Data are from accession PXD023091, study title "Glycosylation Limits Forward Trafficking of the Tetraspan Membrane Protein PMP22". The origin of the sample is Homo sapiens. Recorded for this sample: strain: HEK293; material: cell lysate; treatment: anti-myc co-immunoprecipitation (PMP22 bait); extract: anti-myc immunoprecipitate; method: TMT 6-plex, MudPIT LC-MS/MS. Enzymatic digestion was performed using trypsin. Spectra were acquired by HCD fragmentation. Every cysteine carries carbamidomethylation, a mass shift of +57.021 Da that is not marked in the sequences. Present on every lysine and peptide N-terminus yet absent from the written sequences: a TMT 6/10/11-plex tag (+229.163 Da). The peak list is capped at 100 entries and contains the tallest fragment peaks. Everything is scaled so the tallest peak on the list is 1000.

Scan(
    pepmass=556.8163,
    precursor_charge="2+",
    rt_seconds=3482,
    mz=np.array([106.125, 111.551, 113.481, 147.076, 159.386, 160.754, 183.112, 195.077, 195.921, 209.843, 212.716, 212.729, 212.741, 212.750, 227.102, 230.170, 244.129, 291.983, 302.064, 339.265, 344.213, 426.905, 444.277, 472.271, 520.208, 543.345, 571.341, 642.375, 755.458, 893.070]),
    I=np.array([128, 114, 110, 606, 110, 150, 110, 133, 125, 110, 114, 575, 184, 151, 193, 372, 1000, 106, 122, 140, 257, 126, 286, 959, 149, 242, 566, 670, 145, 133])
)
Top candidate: NQVALNPQ
Confidence in the match: 0.99
Modified residues: only the fixed ones; Monoisotopic mass: 1111.6189 Da; Error: -0.7 ppm; Backbone bonds with an ion: 7 of 7; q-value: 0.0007; Precursor neutral mass: 1111.618 Da; Order taken from the database: none
Peaks accounted for: 244.129 [y2], 472.271 [b2], 642.375 [b4], 147.076 [y1], 571.341 [b3], 230.170 [tag ion], 444.277 [a2], 344.213 [b1], 543.345 [a3], 227.102 [y2-NH3], 755.458 [b5]